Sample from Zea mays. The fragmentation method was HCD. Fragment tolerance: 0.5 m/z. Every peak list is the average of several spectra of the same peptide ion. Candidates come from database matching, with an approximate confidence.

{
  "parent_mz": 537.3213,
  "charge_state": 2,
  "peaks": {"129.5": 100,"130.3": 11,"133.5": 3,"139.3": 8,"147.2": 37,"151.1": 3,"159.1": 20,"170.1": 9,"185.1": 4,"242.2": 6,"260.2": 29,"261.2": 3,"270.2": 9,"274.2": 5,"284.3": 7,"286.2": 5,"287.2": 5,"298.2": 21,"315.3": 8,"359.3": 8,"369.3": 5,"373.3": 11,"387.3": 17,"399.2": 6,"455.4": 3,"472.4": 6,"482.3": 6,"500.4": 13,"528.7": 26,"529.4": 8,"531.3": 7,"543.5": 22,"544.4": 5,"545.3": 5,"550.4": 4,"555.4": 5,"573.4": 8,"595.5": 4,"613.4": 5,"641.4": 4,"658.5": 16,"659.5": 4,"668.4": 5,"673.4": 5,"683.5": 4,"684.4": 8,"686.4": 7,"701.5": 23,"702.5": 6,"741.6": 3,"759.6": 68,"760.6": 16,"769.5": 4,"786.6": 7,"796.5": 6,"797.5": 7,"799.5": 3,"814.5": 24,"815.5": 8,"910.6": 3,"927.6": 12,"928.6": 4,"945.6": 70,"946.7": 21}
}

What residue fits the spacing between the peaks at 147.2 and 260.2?
Gap: 113.0 | Match: leucine or isoleucine (L/I) | Residue mass: 113.1

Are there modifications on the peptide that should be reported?
No reportable modification.

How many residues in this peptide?
Residue count: 9.

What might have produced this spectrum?
KWTDGLILK
Confidence in the match: 99%

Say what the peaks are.
147.2 y1 | 260.2 y2 | 373.3 y3 | 543.5 y5 | 658.5 y6 | 759.6 y7 | 945.6 y8 | 315.3 b2 | 531.3 b4 | 701.5 b6 | 814.5 b7 | 927.6 b8 | 242.2 y2-H2O | 641.4 y6-NH3 | 741.6 y7-H2O | 298.2 b2-NH3 | 399.2 b3-NH3 | 683.5 b6-H2O | 684.4 b6-NH3 | 796.5 b7-H2O | 797.5 b7-NH3 | 910.6 b8-NH3 | 673.4 a6 | 786.6 a7 | 528.7 p-H2O²⁺ | 159.1 imm. W | 544.4 y5+i | 659.5 y6+i | 702.5 b6+i | 760.6 y7+i | 815.5 b7+i | 946.7 y8+i

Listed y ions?
y1, y2, y3, y5, y6, y7 and y8.